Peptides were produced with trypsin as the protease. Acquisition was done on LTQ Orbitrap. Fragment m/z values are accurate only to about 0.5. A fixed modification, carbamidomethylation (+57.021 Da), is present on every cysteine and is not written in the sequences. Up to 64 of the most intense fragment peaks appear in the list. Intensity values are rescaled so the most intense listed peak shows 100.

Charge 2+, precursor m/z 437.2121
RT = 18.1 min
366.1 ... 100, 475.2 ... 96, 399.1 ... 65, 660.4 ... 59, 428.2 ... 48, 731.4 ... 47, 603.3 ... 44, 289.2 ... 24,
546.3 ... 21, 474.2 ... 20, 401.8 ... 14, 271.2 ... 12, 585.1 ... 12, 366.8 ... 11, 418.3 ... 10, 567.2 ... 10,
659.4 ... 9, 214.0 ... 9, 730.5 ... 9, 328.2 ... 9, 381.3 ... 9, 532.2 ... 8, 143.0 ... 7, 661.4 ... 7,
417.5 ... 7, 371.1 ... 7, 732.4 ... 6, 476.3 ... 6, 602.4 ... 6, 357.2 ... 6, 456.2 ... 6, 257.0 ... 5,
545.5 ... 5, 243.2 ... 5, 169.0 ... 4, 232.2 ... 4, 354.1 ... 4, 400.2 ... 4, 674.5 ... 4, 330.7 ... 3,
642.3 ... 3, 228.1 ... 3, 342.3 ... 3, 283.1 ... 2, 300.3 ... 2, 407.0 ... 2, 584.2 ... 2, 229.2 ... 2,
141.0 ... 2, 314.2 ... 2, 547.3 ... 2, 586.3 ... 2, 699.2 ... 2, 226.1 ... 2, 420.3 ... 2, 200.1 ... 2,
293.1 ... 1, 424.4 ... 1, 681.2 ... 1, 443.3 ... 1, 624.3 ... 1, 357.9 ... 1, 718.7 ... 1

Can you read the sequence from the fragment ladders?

The uncharged mass of the precursor at m/z 437.2121 (2+) is 872.410 Da.

y ladder, read from the C-terminal end, beginning with water plus a proton (19.018):
y2 232.2: +213.2 = a gap that fits G + R, or N + V (order open)
y3 289.2: +57.0 = G
y4 418.3: +129.1 = E
y5 475.2: +56.9 = G
y6 546.3: +71.1 = A
y7 603.3: +57.0 = G
y8 660.4: +57.1 = G
y9 731.4: +71.0 = A
End of the y ladder to MH+: 142.0 = a gap consistent with A + A

Start at 1.007 (a proton) and follow the b series from the N-terminus:
b2 143.0: +142.0 = a gap consistent with A + A
b3 214.0: +71.0 = A
b4 271.2: +57.2 = G
b5 328.2: +57.0 = G
b6 399.1: +70.9 = A
b7 456.2: +57.1 = G
b8 585.1: +128.9 = E
Remainder from the last b ion to MH+ minus water: 270.3 = a gap that fits N + R (order open)

From these steps alone: <142.0>AGGAGEG<213.2>.

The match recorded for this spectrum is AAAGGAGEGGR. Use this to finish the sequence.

142.0 = AA (calculated 142.074)
213.2 = GR (calculated 213.123)
Total: 872.410 Da calculated, 872.410 Da from the precursor.

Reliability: high, 99%
Labelled peaks: 232.2 -> y2 +GR | 289.2 -> y3 +G | 418.3 -> y4 +E | 475.2 -> y5 +G | 546.3 -> y6 +A | 603.3 -> y7 +G | 660.4 -> y8 +G | 330.7 -> y8^2+ | 731.4 -> y9 +A | 366.1 -> y9^2+ | 401.8 -> y10^2+ +A | 143.0 -> b2 +AA | 214.0 -> b3 +A | 271.2 -> b4 +G | 328.2 -> b5 +G | 399.1 -> b6 +A | 456.2 -> b7 +G | 585.1 -> b8 +E | 381.3 -> b6-H2O | 567.2 -> b8-H2O | 243.2 -> a4 | 428.2 -> prec-H2O^2+ | 476.3 -> y5 isotope | 547.3 -> y6 isotope | 661.4 -> y8 isotope | 732.4 -> y9 isotope